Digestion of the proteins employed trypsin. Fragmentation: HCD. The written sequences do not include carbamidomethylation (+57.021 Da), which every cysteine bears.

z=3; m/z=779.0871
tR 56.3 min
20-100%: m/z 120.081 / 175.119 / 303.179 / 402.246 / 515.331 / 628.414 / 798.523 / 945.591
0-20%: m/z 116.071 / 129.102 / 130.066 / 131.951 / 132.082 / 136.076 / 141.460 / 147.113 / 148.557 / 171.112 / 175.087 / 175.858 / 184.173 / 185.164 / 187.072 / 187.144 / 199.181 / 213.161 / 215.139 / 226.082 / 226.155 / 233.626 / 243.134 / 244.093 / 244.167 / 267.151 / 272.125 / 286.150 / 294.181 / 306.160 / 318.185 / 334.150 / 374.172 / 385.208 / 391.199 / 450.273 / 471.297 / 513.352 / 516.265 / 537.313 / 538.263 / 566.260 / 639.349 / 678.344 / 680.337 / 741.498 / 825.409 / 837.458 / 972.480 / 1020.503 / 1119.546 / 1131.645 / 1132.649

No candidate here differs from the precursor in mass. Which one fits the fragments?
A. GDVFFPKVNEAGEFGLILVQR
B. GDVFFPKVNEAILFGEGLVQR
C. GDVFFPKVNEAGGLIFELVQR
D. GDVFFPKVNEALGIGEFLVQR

GDVFFPKVNEAGEFGLILVQR, listed as A. b and y ions matched in the spectrum: 11 for A, 7 for B, 7 for C and 7 for D.

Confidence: almost certain, 99%
Explained peaks: 515.331 = y4+, 798.523 = y7+, 628.414 = y5+, 402.246 = y3+, 120.081 = Imm-F, 303.179 = y2+, 175.119 = y1+, 945.591 = y8+, 741.498 = y6+, 272.125 = b3+, 566.260 = b5+, 226.155 = int(PK), 187.072 = int(GE), 1132.649 = y10+ isotope, 1131.645 = y10+, 639.349 = int(PKVNEA), 185.164 = int(LV-CO), 318.185 = int(FGL), 244.093 = int(NE), 286.150 = y2-NH3+, 538.263 = a5+, 171.112 = int(GL), 213.161 = int(LV), 226.082 = int(NE-H2O)